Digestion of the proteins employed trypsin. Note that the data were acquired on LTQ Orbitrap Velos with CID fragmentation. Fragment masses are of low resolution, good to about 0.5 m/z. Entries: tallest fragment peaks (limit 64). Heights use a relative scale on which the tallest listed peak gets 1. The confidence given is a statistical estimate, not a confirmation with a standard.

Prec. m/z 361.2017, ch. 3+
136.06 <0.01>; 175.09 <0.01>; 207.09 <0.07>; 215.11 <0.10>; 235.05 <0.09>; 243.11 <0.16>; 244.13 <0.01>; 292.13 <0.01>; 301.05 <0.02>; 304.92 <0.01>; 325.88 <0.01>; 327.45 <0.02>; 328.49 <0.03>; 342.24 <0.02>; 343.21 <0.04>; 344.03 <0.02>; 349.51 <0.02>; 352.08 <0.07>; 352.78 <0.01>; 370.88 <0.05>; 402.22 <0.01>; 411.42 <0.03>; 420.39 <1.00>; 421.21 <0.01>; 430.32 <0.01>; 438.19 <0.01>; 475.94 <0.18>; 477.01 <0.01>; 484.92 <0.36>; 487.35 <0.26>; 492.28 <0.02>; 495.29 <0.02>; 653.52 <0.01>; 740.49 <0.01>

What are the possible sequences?
  IEVSTNYKK | very strong

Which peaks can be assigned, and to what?
y6^2 370.88; y7^2 +V 420.39; y8^2 +E 484.92; b2 +IE 243.11; y8-H2O^2 475.94; a2 or b4^2 215.11

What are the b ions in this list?
b2.